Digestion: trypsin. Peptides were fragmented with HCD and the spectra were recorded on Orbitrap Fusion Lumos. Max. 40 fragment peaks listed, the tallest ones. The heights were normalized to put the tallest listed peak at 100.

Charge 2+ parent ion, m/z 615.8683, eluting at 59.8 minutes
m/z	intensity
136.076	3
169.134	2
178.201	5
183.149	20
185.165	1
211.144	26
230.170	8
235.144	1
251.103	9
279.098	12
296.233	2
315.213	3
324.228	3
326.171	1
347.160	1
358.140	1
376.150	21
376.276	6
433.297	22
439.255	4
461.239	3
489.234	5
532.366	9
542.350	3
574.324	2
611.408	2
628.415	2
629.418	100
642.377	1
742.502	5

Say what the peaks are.
136.076	imm. Y
183.149	internal PL-CO
211.144	internal PL
230.170	tag ion
251.103	a2+
279.098	b2+
315.213	y4++
324.228	internal PLI
358.140	b3-H2O+
376.150	b3+
376.276	y1+
433.297	y2+
461.239	a4+
489.234	b4+
532.366	y3+
611.408	y4-H2O+
629.418	y4+
742.502	y5+

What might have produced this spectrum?
DYPLIPVGK[TMT6plex] [99%]

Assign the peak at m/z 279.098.
The ion b2+ accounts for m/z 279.098: the first 2 residues (DY), charge 1+.

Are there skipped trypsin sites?
No missed cleavages.